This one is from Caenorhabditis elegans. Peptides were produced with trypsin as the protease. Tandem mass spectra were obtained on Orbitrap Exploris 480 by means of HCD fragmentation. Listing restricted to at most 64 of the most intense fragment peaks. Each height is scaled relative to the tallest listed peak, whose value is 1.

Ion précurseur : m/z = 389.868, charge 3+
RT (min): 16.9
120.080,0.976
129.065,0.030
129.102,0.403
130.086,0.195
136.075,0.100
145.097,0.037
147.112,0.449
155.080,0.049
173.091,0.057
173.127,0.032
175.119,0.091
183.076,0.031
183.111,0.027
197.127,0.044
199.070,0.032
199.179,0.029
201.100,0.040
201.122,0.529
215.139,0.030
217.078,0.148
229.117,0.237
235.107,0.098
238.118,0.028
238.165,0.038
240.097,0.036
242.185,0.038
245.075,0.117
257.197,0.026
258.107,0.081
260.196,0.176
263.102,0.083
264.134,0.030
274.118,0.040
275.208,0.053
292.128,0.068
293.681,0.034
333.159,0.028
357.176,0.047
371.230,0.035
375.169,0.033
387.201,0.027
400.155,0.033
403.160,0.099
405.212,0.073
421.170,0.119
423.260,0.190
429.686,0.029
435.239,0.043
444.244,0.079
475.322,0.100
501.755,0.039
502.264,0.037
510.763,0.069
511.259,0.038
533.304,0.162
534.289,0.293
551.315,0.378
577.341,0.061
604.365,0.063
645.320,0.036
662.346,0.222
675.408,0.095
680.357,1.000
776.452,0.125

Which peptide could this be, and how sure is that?
FDETAESLKK
Estimated confidence: near certain, 99%

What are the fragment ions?
imm(F) = 120.080, y1-H2O = 129.102, y1-NH3 = 130.086, y1 = 147.112, a2 = 235.107, y4 2+ = 238.165, y2-H2O = 257.197, b2 = 263.102, y2 = 275.208, y5-H2O 2+ = 293.681, y8-H2O 2+ = 444.244, y4 = 475.322, y9-H2O 2+ = 501.755, y9 2+ = 510.763, y5 = 604.365, y6 = 675.408, y7 = 776.452

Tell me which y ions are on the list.
y1, y2, y4, y5, y6, y7 and y9.

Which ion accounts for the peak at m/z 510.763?
It is y9 2+ at m/z 510.763: the last 9 residues (DETAESLKK), charge 2+.